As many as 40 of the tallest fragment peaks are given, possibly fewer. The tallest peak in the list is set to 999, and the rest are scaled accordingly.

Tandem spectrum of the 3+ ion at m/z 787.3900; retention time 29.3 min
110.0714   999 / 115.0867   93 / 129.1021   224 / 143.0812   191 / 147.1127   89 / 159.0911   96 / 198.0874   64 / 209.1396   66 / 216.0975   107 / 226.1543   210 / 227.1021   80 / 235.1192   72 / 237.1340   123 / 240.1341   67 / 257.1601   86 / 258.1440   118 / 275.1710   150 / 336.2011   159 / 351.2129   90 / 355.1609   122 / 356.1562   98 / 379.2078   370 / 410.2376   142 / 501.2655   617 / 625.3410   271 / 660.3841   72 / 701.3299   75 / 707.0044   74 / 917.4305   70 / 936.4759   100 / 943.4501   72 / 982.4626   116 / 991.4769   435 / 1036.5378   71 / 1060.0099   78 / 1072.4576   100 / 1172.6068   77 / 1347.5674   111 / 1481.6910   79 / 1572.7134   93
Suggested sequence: [+43.0058]-VVHPLAQPKAEDDTWEPEQK
Confidence: 99%
Elemental formula: C104H158N28O35
Monoisotopic mass: 2359.1444 Da
Backbone bonds with an ion: 10 of 19
Protein match: Pro-epidermal growth factor (EGF, P01133)
Fragment ions: imm(H) at 110.07; a1 at 115.09; y1-H2O at 129.10; b1 at 143.08; y1 at 147.11; imm(W) at 159.09; internal-VH-CO at 209.14; internal-PK at 226.15; internal-EP at 227.10; internal-HP at 235.12; internal-VH at 237.13; y2-H2O at 257.16; y2-NH3 at 258.14; y2 at 275.17; a3 at 351.21; internal-PEQ at 355.16; b3 at 379.21; internal-PLAQ at 410.24; y4 at 501.27; b6 at 660.38; y18+++ at 707.00; y7 at 917.43; y17-H2O++ at 982.46; y17++ at 991.48; y18++ at 1060.01; y11 at 1347.57; y13 at 1572.71

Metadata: The sample is from Homo sapiens. Urine ultrafiltration separating proteins (retentate, digested) from endogenous peptides (filtrate); each fractionated into pooled fractions (3-5, 6, 7-9); LC-MS/MS on Q Exactive, duplicate injections. Spectra were acquired by HCD fragmentation.